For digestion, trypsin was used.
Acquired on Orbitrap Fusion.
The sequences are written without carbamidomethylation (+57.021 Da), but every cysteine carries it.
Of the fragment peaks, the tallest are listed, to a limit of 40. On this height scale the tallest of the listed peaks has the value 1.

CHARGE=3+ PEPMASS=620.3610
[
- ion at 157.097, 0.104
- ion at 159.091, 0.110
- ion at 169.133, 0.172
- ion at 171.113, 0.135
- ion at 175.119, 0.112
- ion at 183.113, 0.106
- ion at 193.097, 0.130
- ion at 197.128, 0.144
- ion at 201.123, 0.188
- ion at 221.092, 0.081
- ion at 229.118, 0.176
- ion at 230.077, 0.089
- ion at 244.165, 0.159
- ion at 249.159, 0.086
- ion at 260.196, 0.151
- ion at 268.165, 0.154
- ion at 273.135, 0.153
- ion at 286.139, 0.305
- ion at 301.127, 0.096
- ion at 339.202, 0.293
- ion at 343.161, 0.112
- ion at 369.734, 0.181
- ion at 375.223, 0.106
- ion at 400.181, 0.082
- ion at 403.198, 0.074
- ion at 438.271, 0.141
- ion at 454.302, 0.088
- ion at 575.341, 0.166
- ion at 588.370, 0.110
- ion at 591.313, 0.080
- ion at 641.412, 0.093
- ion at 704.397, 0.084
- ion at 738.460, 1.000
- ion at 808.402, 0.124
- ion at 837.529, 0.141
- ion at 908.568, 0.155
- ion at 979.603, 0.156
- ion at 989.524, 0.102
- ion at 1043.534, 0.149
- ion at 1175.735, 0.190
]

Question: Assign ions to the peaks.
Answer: y1 +R (175.119), y5 (641.412), y6 +P (738.460), y6++ (369.734), y7 +V (837.529), y8 +A (908.568), y9 +A (979.603), y11 +PV (1175.735), y11++ (588.370), b3 +GDL (286.139), b4 +G (343.161), internal GV (157.097), internal PV-CO (169.133), internal LG (171.113), internal PV (197.128), internal DL-CO (201.123), internal DL (229.118), internal PVA (268.165), internal PIQ (339.202), internal PVAAV (438.271)

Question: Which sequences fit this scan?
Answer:
1. GDLGVELPVAAVPPIQKR (99%)

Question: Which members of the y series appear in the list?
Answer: y1, y5, y6, y7, y8, y9 and y11.

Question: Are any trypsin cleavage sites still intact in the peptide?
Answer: The sequence shows 1: after K17.

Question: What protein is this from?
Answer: Pyruvate kinase (pyk, Q5LMG3, Ruegeria pomeroyi), residues 242 to 259.